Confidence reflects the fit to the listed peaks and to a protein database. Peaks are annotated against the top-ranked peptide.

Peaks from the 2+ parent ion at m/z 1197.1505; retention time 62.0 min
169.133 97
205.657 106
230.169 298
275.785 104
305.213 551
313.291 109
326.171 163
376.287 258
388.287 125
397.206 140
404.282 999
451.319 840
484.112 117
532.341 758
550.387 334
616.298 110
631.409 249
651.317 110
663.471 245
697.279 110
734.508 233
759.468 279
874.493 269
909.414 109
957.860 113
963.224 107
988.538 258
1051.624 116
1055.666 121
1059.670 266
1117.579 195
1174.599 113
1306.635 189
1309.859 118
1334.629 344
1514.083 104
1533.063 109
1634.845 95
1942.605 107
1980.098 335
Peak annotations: 451.319 = y1 | 550.387 = y2 | 663.471 = y3 | 734.508 = y4 | 1059.670 = y7 | 1634.845 = y12 | 404.282 = b1 | 532.341 = b2 | 631.409 = b3 | 759.468 = b4 | 874.493 = b5 | 988.538 = b6 | 1117.579 = b7 | 1174.599 = b8 | 1334.629 = b9 | 376.287 = a1 | 1306.635 = a9 | 326.171 = int. PVE | 397.206 = int. PVEA | 305.213 = intact tag
Best match: (+304.21)-VQVQDNEGC(+57.02)PVEALVK(+304.21) (confident)
Modifications: a TMTpro tag on the N-terminus, carbamidomethylation on C9 and a TMTpro tag on K16
Chemical formula: C91[13C]14H175N23[15N]4O33S
Mass error: -2.2 ppm
Share of listed intensity explained: 72%
Protein match: Filamin-A (FLNA, P21333)
Species: Homo sapiens
Neutral mass: 2392.286 Da

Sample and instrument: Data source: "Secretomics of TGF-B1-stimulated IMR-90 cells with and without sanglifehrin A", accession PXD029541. Species sampled: Homo sapiens. The study asks whether the natural product sanglifehrin A, which targets the collagen chaperone cyclophilin B, reduces collagen secretion by activated myofibroblasts. The secreted proteins of TGF-beta1-stimulated IMR-90 lung fibroblasts, with and without sanglifehrin A, were profiled by TMT-labelled quantitative proteomics. Each run holds a fraction of one multiplexed pool. Conditioned medium (secretome) of IMR-90 fibroblasts; trypsin digestion, TMT labelling, pooling and fractionation; LC-MS/MS on an Orbitrap Fusion Lumos. Sample conditions: strain: IMR-90; material: lung fibroblast culture supernatant (secretome); method: TMT multiplexed, Orbitrap Fusion Lumos; extract: tryptic peptides. Digestion was done with trypsin.